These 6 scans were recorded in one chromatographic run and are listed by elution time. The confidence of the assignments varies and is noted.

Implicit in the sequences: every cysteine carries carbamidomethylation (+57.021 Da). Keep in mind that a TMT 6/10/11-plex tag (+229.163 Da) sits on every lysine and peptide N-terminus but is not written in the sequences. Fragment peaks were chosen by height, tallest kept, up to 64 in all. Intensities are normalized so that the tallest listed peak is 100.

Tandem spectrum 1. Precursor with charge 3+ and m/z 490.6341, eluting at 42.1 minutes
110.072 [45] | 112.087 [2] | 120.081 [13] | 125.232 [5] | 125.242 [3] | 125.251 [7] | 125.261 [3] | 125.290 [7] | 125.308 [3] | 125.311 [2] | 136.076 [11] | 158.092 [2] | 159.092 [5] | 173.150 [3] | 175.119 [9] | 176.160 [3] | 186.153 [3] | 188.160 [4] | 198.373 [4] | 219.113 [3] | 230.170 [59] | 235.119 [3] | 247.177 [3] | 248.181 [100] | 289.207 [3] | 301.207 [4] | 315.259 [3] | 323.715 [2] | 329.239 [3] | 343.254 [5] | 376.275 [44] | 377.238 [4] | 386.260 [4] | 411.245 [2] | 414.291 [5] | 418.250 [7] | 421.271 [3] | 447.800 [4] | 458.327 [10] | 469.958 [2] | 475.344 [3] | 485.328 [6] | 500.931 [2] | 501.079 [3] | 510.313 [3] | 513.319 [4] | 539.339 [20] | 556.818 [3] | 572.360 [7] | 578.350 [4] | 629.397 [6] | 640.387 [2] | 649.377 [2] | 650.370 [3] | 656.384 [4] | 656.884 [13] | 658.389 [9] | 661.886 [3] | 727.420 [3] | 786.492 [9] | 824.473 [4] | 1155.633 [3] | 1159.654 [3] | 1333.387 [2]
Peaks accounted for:
m/z 376.275: y1
m/z 539.339: y2
m/z 640.387: y3
m/z 727.420: y4
m/z 824.473: y5
m/z 377.238: b1
m/z 323.715: b3(2+)
m/z 629.397: b3-NH3
m/z 112.087: imm(R-NH3)
m/z 120.081: imm(F)
m/z 136.076: imm(Y)
m/z 230.170: intact tag
Candidates:
#1 FLRPSTYK, 0.95
PTMs: only the fixed ones; Elemental formula: C64[13C]8H114N14[15N]2O16; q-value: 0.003

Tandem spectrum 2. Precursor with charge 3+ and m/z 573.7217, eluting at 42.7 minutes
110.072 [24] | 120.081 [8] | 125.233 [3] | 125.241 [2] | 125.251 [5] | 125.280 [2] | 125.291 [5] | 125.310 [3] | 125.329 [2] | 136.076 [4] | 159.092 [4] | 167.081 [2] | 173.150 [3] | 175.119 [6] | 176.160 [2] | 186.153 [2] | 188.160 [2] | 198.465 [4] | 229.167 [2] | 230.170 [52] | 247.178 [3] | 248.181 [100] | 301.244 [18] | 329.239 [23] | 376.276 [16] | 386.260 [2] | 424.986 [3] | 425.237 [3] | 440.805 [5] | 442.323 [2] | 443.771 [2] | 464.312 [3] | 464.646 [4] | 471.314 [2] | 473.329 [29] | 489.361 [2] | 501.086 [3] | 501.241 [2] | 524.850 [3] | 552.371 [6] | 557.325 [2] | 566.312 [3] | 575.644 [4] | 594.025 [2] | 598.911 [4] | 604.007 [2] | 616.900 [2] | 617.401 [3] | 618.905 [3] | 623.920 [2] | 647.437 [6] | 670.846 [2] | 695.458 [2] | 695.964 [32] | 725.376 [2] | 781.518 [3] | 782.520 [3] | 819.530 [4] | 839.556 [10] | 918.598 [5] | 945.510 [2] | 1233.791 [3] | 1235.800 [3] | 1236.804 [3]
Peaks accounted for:
m/z 376.276: y1
m/z 473.329: y2
m/z 839.556: y6
m/z 598.911: y7(2+)
m/z 647.437: y8(2+)
m/z 695.964: y9(2+)
m/z 464.312: y9(3+)
m/z 329.239: b1
m/z 440.805: b4(2+)
m/z 524.850: b6(2+)
m/z 623.920: b8(2+)
m/z 301.244: a1
m/z 552.371: internal-PPK
m/z 819.530: internal-PPKPAV
m/z 230.170: intact tag
m/z 464.646: y9(3+)+i
Candidates:
#1 VPPKPAVVPK, 0.98
PTMs: only the fixed ones; Elemental formula: C74[13C]12H146N15[15N]3O17; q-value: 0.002

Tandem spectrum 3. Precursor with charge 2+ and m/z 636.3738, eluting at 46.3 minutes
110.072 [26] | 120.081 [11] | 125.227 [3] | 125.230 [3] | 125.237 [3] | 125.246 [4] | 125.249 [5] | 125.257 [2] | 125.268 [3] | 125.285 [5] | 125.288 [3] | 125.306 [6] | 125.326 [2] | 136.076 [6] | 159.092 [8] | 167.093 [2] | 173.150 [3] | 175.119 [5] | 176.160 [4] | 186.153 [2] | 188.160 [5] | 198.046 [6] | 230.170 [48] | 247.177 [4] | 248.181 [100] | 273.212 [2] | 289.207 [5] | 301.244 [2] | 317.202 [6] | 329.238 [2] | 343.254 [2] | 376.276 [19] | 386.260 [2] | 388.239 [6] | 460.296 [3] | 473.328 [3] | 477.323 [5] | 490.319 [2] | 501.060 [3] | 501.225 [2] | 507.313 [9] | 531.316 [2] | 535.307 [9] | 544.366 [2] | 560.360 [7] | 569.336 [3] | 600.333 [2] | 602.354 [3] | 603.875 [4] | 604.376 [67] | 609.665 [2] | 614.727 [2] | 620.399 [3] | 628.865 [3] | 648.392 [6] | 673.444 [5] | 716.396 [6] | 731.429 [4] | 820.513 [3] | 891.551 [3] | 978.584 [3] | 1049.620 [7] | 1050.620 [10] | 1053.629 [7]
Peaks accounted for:
m/z 376.276: y1
m/z 477.323: y2
m/z 317.202: b1
m/z 388.239: b2
m/z 535.307: b3
m/z 648.392: b4
m/z 460.296: y2-NH3
m/z 560.360: y3-CH4SO
m/z 673.444: y4-CH4SO
m/z 820.513: y5-CH4SO
m/z 891.551: y6-CH4SO
m/z 731.429: b5-CH4SO
m/z 289.207: a1
m/z 507.313: a3
m/z 620.399: a4
m/z 604.376: precursor-CH4SO(2+)
m/z 120.081: imm(F)
m/z 230.170: intact tag
Candidates:
#1 SAFLM(+15.99)TK, 0.85
PTMs: oxidation on M5; Elemental formula: C52[13C]8H100N10[15N]2O15S; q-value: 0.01

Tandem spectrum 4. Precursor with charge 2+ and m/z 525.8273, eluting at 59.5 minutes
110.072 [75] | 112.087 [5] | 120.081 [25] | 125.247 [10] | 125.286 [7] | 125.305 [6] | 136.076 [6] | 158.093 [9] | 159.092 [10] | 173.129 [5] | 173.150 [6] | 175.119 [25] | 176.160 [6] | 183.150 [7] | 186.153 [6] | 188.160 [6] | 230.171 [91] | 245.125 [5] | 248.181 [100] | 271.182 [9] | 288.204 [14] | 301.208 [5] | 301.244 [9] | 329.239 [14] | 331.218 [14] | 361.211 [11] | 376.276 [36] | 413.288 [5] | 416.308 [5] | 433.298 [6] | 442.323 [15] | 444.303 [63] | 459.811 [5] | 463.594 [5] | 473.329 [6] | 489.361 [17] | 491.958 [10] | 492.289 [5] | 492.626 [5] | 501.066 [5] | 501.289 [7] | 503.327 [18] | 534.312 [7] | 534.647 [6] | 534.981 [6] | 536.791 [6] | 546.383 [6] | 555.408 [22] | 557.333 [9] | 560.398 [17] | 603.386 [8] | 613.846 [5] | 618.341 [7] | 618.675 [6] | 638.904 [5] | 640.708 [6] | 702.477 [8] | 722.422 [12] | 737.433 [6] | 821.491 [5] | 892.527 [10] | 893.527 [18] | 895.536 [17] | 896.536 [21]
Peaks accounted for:
m/z 175.119: y1
m/z 722.422: y6
m/z 329.239: b1
m/z 442.323: b2
m/z 555.408: b3
m/z 702.477: b4
m/z 158.093: y1-NH3
m/z 245.125: y2-NH3
m/z 301.244: a1
m/z 112.087: imm(R-NH3)
m/z 120.081: imm(F)
m/z 230.171: intact tag
Candidates:
#1 VLIFSSR, 0.40
#2 VLLFSSR, 0.40

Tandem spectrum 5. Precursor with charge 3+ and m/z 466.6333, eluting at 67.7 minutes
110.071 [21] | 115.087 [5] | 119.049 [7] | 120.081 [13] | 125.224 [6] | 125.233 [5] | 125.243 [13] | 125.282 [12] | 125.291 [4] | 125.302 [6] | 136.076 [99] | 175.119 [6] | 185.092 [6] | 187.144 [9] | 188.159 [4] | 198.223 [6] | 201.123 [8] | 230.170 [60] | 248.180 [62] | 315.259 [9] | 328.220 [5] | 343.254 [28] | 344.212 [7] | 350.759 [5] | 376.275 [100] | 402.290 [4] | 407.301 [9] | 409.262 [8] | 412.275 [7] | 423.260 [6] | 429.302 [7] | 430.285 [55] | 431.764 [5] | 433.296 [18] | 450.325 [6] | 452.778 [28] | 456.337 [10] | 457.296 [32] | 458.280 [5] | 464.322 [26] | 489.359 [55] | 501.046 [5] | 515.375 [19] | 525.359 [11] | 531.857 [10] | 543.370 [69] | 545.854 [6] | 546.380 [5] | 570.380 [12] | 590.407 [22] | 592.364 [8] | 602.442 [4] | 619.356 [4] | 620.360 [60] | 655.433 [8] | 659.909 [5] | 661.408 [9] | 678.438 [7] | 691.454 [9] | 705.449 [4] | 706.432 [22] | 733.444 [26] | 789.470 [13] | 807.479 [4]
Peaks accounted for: none
Candidates: unidentified

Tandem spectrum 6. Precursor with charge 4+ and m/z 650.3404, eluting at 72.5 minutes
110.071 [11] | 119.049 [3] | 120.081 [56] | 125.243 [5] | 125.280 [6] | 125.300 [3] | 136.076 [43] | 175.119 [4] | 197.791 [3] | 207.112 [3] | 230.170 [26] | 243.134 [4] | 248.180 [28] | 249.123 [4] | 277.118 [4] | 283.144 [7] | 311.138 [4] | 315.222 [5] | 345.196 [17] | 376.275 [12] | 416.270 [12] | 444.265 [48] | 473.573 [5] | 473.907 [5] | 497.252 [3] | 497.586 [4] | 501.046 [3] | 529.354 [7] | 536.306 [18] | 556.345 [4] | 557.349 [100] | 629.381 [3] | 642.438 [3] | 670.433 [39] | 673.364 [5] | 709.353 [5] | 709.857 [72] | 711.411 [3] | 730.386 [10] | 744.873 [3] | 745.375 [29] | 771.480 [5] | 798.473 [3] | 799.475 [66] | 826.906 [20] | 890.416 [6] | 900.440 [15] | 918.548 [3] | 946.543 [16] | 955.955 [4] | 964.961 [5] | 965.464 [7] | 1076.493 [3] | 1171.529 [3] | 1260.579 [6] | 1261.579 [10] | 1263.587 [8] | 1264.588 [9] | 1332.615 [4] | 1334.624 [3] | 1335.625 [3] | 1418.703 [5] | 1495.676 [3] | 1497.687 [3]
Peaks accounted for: none
Candidates: no reliable match

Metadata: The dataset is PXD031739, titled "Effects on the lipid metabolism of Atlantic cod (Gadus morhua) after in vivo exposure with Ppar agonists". The sample was taken from Gadus morhua. Liver lysed in urea, trypsin digested, TMT 10-plex labelled, high-pH reversed-phase fractionated into 8 fractions, 2-hour nano-LC gradient, Q Exactive HF. Experimental condition: material: liver. Protease used: trypsin. Fragmentation by HCD.